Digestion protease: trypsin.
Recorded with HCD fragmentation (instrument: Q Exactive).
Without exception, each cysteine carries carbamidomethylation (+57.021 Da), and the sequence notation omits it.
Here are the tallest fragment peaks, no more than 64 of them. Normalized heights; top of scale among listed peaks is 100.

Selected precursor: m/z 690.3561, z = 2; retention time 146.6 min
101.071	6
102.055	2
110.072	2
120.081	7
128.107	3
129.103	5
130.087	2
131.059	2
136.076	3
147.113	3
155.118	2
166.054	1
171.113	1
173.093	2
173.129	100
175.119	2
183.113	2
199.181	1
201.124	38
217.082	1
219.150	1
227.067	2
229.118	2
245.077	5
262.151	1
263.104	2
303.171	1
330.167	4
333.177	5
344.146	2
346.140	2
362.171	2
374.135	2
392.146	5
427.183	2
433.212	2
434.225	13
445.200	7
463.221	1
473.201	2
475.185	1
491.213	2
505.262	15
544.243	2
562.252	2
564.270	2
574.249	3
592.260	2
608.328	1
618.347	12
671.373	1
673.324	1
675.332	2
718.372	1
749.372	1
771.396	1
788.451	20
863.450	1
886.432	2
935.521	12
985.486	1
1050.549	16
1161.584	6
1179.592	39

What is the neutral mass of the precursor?
Multiplying (m/z − 1.00728) by 2 gives a neutral mass of 1378.698 Da.

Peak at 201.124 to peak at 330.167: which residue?
Subtraction gives 129.043, which matches the residue mass of glutamate (E) (129.043).

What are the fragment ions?
147.113  y1
333.177  y3
434.225  y4
505.262  y5
618.347  y6
788.451  y8
935.521  y9
1050.549  y10
1179.592  y11
201.124  b2
330.167  b3
592.260  b5
129.103  y1-18
130.087  y1-17
671.373  y7-18
1161.584  y11-18
183.113  b2-18
427.183  b4-18
574.249  b5-18
673.324  b6-18
173.129  a2
564.270  a5
171.113  internal-VA
173.093  internal-AT
217.082  internal-EN(+0.98)-28
227.067  internal-EN(+0.98)-18
229.118  internal-VE
245.077  internal-EN(+0.98)
263.104  internal-N(+0.98)F
344.146  internal-VEN(+0.98)
362.171  internal-N(+0.98)FV
374.135  internal-EN(+0.98)F-18
392.146  internal-EN(+0.98)F
433.212  internal-N(+0.98)FVA
491.213  internal-VEN(+0.98)F
102.055  E immonium
120.081  F immonium

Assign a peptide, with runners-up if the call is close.
TVEN(+0.98)FVALATGEK
Estimated probability: 0.99

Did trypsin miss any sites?
No site was missed.

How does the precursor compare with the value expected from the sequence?
The mass error is -0.3 ppm, as the calculated m/z is 690.3563.

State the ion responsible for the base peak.
The identity of the m/z 173.129 peak is a2: the first 2 residues (TV), charge 1+, minus CO.

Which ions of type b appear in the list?
b2, b3 and b5.